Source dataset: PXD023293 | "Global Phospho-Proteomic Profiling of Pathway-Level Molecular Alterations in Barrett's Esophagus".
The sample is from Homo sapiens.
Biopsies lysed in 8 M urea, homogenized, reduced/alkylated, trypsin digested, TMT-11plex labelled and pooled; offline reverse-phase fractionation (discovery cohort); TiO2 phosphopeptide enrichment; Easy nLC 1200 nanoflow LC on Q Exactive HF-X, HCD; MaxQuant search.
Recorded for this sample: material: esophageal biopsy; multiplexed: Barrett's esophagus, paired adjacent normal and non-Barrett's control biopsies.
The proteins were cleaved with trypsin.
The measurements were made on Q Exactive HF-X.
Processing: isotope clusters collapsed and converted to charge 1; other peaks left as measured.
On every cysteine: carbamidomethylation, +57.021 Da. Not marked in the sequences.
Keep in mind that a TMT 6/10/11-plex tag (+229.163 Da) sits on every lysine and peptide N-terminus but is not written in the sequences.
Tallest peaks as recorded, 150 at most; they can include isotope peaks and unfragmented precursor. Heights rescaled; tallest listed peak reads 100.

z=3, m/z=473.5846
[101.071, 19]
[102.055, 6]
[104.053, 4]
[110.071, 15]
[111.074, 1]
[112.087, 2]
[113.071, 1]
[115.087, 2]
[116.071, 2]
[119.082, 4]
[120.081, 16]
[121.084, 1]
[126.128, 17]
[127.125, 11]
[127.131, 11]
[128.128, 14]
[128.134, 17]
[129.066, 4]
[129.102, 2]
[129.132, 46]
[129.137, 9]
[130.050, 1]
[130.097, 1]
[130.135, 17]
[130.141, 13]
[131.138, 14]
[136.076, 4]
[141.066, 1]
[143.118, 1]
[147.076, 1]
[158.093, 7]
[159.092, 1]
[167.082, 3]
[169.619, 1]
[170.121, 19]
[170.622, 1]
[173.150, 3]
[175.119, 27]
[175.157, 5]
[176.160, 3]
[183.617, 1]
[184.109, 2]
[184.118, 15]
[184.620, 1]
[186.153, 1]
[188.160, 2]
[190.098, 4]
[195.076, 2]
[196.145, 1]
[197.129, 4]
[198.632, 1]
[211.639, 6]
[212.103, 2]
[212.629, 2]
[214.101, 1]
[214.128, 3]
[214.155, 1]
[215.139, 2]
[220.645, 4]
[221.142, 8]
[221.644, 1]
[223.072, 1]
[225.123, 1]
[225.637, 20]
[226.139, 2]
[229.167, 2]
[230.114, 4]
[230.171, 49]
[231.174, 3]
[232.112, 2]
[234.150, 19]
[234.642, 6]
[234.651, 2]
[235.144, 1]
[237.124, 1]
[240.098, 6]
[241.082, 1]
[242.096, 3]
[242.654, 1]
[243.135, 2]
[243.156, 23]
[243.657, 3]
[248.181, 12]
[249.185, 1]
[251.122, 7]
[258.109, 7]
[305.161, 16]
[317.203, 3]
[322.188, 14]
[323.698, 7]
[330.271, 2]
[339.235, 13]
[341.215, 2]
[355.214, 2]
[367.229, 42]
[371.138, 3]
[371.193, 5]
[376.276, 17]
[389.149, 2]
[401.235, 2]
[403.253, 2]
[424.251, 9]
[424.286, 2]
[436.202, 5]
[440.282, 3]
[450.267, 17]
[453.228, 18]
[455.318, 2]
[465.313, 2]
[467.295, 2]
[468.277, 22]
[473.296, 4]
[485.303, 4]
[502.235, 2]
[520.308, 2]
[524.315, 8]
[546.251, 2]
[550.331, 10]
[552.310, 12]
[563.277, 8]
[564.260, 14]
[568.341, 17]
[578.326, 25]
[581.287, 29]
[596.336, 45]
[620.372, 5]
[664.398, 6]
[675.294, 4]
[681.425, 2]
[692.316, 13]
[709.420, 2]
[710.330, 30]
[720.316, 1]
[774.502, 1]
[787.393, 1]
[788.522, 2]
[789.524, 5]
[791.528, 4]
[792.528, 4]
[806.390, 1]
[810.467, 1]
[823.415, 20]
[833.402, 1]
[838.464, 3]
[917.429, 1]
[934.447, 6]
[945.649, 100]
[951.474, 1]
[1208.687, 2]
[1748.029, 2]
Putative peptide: HTQLEQMFR
Confidence: 99%
Also possible: none found
PTMs: only the fixed ones
Elemental formula: C59[13C]4H100N17[15N]O17S
Precursor error: -1.4 ppm
Intensity explained: 65%
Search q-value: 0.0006
Source protein: Ribosome maturation protein SBDS (SBDS, Q9Y3A5)
Protein positions: 101-109
Taxon: Homo sapiens
What each peak is:
101.07 → imm Q
102.06 → imm E
104.05 → imm M
110.07 → imm H
111.07 → imm H iso1
112.09 → imm R-NH3
120.08 → imm F
121.08 → imm F iso1
126.13 → reporter
127.13 → reporter
127.13 → reporter
128.13 → reporter
128.13 → reporter
129.13 → reporter
129.14 → reporter
130.14 → reporter
130.14 → reporter
131.14 → reporter
158.09 → y1-NH3
175.12 → y1
184.12 → b1++
184.62 → b1++ iso1
212.10 → int. TQ-H2O
215.14 → int. LE-CO
225.12 → int. LE-H2O
225.64 → b2-H2O++
226.14 → b2-H2O++ iso1
230.11 → int. TQ
230.17 → intact tag
231.17 → intact tag iso1
234.64 → b2++
235.14 → b2++ iso1
240.10 → int. EQ-H2O
243.14 → int. LE
258.11 → int. EQ
305.16 → y2-NH3
322.19 → y2
339.24 → a1
355.21 → b4++
367.23 → b1
371.14 → int. EQM-H2O
371.19 → int. QLE
389.15 → int. EQM
436.20 → y3-NH3
440.28 → a2
450.27 → b2-H2O
453.23 → y3
468.28 → b2
502.24 → int. LEQM
563.28 → y4-H2O
564.26 → y4-NH3
568.34 → a3
578.33 → b3-H2O
581.29 → y4
596.34 → b3
681.43 → a4
692.32 → y5-H2O
709.42 → b4
710.33 → y5
806.39 → y6-NH3
810.47 → a5
823.42 → y6
838.46 → b5
934.45 → y7-NH3
951.47 → y7